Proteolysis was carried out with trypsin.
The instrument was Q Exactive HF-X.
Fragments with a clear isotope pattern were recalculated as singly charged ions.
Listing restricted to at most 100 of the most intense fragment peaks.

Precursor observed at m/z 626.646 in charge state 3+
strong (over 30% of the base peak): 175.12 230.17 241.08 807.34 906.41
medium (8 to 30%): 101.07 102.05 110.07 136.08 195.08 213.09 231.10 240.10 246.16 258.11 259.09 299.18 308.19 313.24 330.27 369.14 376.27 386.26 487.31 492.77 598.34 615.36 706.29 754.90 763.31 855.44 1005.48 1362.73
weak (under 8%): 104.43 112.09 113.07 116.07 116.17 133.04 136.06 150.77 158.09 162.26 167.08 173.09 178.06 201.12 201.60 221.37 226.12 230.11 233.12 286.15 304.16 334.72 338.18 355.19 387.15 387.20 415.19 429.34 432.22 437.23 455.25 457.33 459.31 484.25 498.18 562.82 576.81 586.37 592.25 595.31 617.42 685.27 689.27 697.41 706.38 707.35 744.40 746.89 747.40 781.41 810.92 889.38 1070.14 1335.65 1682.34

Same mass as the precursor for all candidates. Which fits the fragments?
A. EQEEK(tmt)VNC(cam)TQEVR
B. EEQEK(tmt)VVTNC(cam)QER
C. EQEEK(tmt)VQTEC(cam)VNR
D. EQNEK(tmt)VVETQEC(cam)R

Which one? B, EEQEK(tmt)VVTNC(cam)QER. b and y ion matches: 8 for A, 12 for B, 8 for C and 4 for D.

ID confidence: 0.99
Peak identities: 175.12 [y1+], 304.16 [y2+], 432.22 [y3+], 592.25 [y4+], 706.29 [y5+], 807.34 [y6+], 906.41 [y7+], 1005.48 [y8+], 1362.73 [y9+], 259.09 [b2+], 387.15 [b3+], 437.23 [b5++], 158.09 [y1-NH3+], 286.15 [y2-H2O+], 415.19 [y3-NH3+], 689.27 [y5-NH3+], 889.38 [y7-NH3+], 241.08 [b2-H2O+], 369.14 [b3-H2O+], 498.18 [b4-H2O+], 855.44 [b5-H2O+], 102.05 [a1+], 231.10 [a2+], 201.12 [internal VT], 230.11 [internal EQ-CO], 240.10 [internal EQ-H2O], 258.11 [internal EQ], 429.34 [internal K(tmt)V-CO], 457.33 [internal K(tmt)V], 459.31 [internal EK(tmt)-CO], 487.31 [internal EK(tmt)], 586.37 [internal EK(tmt)V], 615.36 [internal QEK(tmt)], 101.07 [immonium Q], 112.09 [immonium R-NH3], 133.04 [immonium C(cam)], 230.17 [tag ion]